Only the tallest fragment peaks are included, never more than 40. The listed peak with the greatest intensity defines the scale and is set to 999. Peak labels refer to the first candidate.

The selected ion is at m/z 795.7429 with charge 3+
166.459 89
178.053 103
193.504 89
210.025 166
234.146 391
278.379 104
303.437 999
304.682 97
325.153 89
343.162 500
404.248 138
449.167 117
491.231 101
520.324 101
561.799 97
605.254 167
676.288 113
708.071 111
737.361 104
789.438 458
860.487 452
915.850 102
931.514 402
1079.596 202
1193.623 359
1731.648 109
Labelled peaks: 234.146 [y2+ +SK], 404.248 [y4+ +AV], 789.438 [y9+], 860.487 [y10+ +A], 931.514 [y11+ +A], 1193.623 [y13+ +DF], 343.162 [b3+ +[Acetyl]-GKD], 605.254 [b5+ +FD], 676.288 [b6+ +A], 325.153 [b3-H2O+], 449.167 [internal-DFDA]
Plausible peptides:
1. [Acetyl]-GKDFDAIGFAKDFAAGGISAAVSK, good, 90%
PTMs: acetylation on the N-terminus; Molecular formula: C108H165N27O34; Theoretical neutral mass: 2384.2012 Da; Precursor error: +2.4 ppm; Intensity explained: 55%; Bonds covered: 9 of 23; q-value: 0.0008; From protein: ADP/ATP translocase (Dvir\GJ15782, B4M9X6); Protein positions: 2-25; Organism: Drosophila virilis; Precursor neutral mass: 2384.207 Da; Order taken from the database: G1-D3, F4-D5, I7-K11, D12-F13, G16-A20, A21-V22, S23-K24

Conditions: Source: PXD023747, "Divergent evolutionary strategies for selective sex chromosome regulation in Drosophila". Source species: Drosophila virilis. Sample conditions: treatment: FLAG pull-down of MSL2vir-FLAG; extract: anti-FLAG affinity purification, on-bead tryptic digest. Digestion enzyme: trypsin. The instrument in this experiment was Q Exactive HF; ions were fragmented by HCD.